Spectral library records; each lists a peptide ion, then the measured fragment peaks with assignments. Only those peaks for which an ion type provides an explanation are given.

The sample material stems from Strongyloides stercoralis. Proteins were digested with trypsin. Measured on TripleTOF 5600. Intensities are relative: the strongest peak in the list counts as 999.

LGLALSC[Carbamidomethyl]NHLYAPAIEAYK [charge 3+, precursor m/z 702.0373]
136.076 123 imm(Y)
284.197 497 b3
292.169 111 y2-H2O
310.172 117 y2
355.238 343 b4
381.215 215 y3
510.255 152 y4
623.343 109 y5
686.356 203 y12-H2O^2
697.346 122 b13-NH3^2
791.431 122 y7
818.901 516 y14^2
862.447 190 b16^2
862.476 178 y8
902.434 109 y16-NH3^2
967.496 129 y17^2
1025.524 444 y9
1138.612 165 y10
1275.689 134 y11
1549.760 122 y13
1731.847 168 y15-H2O
1749.874 798 y15
1820.902 999 y16
1934.003 172 y17
1991.001 669 y18
Confidence: 99%

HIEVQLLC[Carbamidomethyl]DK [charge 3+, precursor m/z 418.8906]
110.070 341 imm(H)
129.103 396 y1-H2O
223.156 211 a2
251.151 486 b2
262.140 332 y2
362.188 333 b3-H2O
380.185 333 b3
422.169 585 y3
479.265 830 b4
535.256 999 y4
550.300 288 y9-H2O^2
607.318 405 b5
648.348 844 y5
720.410 266 b6
759.361 327 y6-NH3
Confidence: 99%